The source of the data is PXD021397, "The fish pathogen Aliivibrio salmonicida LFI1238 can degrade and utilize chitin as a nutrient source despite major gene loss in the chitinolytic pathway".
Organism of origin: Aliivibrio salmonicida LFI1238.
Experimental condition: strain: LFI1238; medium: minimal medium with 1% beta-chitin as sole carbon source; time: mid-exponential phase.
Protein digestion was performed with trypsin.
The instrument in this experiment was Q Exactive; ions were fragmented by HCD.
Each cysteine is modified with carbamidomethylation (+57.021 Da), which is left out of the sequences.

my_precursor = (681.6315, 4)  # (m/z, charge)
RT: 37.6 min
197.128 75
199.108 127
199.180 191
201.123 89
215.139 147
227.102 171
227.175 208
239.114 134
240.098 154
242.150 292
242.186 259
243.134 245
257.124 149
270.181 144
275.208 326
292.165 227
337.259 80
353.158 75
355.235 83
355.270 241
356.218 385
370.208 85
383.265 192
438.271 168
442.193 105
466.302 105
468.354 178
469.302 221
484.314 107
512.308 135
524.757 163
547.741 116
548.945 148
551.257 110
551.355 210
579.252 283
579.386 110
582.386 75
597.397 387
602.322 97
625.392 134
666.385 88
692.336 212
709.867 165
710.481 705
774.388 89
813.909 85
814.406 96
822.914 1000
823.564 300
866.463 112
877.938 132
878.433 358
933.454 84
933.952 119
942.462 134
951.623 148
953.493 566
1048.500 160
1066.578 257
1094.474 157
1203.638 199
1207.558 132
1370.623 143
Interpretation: LKILEILQQPESQHISAEDLYKK (near certain)
Mods: none
Chemical formula: C123H203N31O38
Monoisotopic mass: 2722.4905 Da
Mass error: +2.3 ppm
Matched intensity: 81%
Bond coverage: 18 of 22
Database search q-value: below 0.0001
Neutral mass: 2722.497 Da
Order taken from the database: L1-K2, S12-Q13, A17-E18
Identified fragments:
199.11: int(PE-28)
199.18: int(IL-28)
201.12: int(IS)
215.14: int(LE-28)
227.10: int(PE)
227.18: int(IL)
242.15: int(LQ)
242.19: b2
243.13: int(LE)
257.12: int(QQ)
275.21: y2
292.17: int(YK)
337.26: b3-18
353.16: int(SQH)
355.24: int(ILQ)
355.27: b3
356.22: int(ILE)
370.21: int(LQQ)
438.27: y3
442.19: int(QPES)
468.35: b4
469.30: int(ILEI)
484.31: int(KILE)
548.95: y14^3
551.36: y4
579.25: int(PESQH)
579.39: b5-18
597.40: b5
602.32: y10^2
666.39: y5
692.34: int(PESQHI)
709.87: y12^2
710.48: b6
774.39: y13^2
813.91: y14-18^2
814.41: y14-17^2
822.91: y14^2
823.56: b7
866.46: y7
877.94: y15-18^2
878.43: y15-17^2
942.46: y16-17^2
951.62: b8
953.49: y8
1066.58: y9
1203.64: y10